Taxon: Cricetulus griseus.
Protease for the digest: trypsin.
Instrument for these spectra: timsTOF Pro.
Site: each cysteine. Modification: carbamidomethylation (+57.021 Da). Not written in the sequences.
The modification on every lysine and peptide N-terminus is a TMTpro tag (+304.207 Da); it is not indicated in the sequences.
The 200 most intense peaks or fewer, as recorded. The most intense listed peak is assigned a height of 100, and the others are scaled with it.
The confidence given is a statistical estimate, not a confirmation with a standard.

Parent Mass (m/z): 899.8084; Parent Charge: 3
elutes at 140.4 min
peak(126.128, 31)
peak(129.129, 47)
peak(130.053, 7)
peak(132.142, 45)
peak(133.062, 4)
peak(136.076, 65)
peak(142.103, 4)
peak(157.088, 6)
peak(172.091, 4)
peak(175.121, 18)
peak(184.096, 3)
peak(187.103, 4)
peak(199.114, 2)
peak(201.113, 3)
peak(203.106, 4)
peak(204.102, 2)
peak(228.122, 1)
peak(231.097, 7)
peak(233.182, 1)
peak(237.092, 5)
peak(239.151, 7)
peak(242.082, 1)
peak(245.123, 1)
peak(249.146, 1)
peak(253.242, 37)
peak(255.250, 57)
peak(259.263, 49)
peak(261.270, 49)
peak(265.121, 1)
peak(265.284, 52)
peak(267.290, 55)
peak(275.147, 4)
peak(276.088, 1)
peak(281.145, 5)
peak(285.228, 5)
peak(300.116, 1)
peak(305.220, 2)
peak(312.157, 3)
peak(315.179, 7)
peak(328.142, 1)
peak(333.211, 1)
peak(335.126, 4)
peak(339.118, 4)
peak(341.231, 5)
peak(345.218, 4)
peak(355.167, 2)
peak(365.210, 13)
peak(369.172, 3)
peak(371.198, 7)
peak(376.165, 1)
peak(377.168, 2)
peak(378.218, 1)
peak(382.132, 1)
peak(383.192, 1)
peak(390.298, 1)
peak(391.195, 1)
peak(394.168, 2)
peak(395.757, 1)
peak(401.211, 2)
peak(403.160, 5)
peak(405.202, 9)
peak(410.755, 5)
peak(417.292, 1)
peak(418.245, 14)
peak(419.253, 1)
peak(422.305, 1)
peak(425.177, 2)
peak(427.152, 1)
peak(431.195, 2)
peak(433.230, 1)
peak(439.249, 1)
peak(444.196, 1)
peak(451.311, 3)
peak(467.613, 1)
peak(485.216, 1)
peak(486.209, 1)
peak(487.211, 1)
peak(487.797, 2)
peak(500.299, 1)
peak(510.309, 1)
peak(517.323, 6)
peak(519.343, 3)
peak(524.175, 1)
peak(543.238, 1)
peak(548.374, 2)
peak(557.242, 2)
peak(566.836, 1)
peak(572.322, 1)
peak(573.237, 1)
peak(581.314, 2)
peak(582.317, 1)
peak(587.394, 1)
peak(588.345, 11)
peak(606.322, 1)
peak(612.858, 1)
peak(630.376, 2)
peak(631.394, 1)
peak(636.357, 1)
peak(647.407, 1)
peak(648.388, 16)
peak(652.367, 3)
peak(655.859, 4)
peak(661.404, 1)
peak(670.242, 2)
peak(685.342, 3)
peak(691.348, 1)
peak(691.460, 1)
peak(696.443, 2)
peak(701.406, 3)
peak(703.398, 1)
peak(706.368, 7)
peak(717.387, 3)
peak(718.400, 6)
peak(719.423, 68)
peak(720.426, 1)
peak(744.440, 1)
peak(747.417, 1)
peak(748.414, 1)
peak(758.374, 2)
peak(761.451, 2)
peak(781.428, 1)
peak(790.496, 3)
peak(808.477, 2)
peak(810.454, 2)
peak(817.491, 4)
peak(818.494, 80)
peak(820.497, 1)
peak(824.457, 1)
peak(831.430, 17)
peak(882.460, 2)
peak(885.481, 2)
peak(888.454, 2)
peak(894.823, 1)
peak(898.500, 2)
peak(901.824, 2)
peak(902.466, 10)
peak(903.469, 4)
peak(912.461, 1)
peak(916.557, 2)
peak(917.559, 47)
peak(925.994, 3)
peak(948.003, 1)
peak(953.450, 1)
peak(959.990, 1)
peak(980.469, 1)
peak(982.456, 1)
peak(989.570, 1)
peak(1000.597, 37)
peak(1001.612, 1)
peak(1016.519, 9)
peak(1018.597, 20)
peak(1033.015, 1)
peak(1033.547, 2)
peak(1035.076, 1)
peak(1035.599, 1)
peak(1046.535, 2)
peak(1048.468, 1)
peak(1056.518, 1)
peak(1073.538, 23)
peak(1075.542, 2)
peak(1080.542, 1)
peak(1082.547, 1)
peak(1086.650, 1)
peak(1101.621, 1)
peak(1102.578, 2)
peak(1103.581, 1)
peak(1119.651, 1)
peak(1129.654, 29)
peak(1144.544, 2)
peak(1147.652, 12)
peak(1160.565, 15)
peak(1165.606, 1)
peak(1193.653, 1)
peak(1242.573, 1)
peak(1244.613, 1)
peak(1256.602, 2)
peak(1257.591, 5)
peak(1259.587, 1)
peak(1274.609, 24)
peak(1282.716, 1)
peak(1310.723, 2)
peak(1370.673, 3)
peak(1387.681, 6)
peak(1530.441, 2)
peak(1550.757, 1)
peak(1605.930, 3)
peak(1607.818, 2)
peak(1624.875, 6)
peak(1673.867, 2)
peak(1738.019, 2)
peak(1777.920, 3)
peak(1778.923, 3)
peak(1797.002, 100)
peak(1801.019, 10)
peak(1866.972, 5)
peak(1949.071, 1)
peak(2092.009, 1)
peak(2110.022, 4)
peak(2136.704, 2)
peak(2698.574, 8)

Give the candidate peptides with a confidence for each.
{"LTEAVVTEYLNSGNANEAVSGVR": 0.99}

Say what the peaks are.
126.13 -> tag reporter, 129.13 -> tag reporter, 132.14 -> tag reporter, 136.08 -> imm Y, 175.12 -> y1, 201.11 -> y4-NH3^2+, 231.10 -> TE internal, 390.30 -> a1, 391.20 -> YLN internal, 401.21 -> y4-NH3, 418.25 -> y4, 519.34 -> b2, 588.35 -> y6, 630.38 -> b3-H2O, 648.39 -> b3, 685.34 -> y14-H2O^2+, 701.41 -> b4-H2O, 717.39 -> y7, 719.42 -> b4, 720.43 -> b4 M+1, 790.50 -> a5, 818.49 -> b5, 831.43 -> y8, 902.47 -> y9, 903.47 -> y9 M+1, 917.56 -> b6, 1000.60 -> b7-H2O, 1016.52 -> y10, 1018.60 -> b7, 1056.52 -> y11-NH3, 1073.54 -> y11, 1119.65 -> a8, 1129.65 -> b8-H2O, 1147.65 -> b8, 1160.57 -> y12, 1256.60 -> y13-H2O, 1257.59 -> y13-NH3, 1274.61 -> y13, 1282.72 -> a9, 1310.72 -> b9, 1370.67 -> y14-NH3, 1387.68 -> y14, 1550.76 -> y15, 1624.88 -> b12, 1777.92 -> b14-H2O, 1778.92 -> b14-H2O M+1, 1866.97 -> b15